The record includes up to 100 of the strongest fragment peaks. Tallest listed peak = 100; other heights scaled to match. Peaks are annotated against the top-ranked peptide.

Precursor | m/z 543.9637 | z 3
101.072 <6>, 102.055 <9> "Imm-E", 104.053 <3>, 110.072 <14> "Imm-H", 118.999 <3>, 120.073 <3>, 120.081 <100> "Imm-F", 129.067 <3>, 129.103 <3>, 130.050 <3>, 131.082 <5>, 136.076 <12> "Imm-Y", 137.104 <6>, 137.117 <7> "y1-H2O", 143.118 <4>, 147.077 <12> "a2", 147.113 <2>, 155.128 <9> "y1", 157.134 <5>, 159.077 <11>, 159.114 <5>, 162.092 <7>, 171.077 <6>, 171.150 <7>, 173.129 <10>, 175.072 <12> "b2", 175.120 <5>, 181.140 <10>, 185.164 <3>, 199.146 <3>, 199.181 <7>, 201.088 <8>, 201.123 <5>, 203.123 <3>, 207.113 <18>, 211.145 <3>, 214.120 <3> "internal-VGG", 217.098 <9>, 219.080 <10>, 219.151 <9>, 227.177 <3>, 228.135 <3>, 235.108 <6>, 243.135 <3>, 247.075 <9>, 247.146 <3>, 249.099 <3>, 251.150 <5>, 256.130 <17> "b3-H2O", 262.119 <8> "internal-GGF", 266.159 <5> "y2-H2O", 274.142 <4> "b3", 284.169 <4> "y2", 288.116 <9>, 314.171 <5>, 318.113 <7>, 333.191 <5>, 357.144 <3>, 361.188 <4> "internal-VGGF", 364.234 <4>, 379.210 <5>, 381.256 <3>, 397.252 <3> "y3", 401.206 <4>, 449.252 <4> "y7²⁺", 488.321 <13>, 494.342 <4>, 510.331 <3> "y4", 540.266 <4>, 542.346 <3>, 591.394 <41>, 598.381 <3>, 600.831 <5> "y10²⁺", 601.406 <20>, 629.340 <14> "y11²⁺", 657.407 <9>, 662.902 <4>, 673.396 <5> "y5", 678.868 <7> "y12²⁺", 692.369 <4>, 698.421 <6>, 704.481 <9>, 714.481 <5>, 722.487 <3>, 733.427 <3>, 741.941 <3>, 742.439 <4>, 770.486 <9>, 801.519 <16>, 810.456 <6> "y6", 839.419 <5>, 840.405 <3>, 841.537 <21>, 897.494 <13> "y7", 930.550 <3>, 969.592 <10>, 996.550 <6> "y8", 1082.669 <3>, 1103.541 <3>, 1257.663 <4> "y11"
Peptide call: SSVVGGFVSHYLLEK[+8.0142]
Conf.: high
Modified residues: a heavy SILAC label on K15 | Elemental formula: C69[13C]6H116N16[15N]2O22 | Precursor error: +2.4 ppm | Share of listed intensity explained: 38% | Backbone bonds with an ion: 12 of 14 | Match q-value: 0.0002 | Protein: Unconventional myosin-VI (MYO6, Q9UM54) | Organism: Homo sapiens | Measured neutral mass: 1628.869 Da

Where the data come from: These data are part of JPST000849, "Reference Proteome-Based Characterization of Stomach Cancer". Sample organism: Homo sapiens. Experimental condition: strain: SNU-1; material: cells; health: stomach cancer; fraction: fraction 7. Enzyme: trypsin. Which instrument and fragmentation? Q Exactive and HCD.